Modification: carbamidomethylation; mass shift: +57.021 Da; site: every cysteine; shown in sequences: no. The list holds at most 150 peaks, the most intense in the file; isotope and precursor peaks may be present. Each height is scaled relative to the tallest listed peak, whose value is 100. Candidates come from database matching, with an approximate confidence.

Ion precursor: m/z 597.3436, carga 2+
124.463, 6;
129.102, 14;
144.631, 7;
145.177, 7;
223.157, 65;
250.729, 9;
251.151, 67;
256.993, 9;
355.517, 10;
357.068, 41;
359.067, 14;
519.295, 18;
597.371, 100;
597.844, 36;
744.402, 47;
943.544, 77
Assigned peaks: y5 = 519.30 | y7 +PQ = 744.40 | y9 +AK = 943.54 | b2 +HI = 251.15 | y1-H2O = 129.10 | a2 = 223.16
Interpretation: HIAKPQPFAGK (probable, 90%)
PTMs: none | Molecular formula: C56H88N16O13 | Matched intensity: 55% | Cleavages seen: 3 of 10 | From protein: NSFL1 cofactor p47 (LOC113495987, A0A7E5VRP3) | Residues: 259-269 | Taxon: Trichoplusia ni | Precursor neutral mass: 1192.673 Da

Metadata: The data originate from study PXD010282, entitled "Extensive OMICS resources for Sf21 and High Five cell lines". The study covers Spodoptera frugiperda and Trichoplusia ni. The sample: strain: High Five; material: cells; extract: tryptic peptides, high pH reversed-phase prefractionated; method: MaxQuant Andromeda peak list, HCD FTMS. Proteins were cut into peptides with trypsin. Note that fragments of known charge are reported as if singly charged.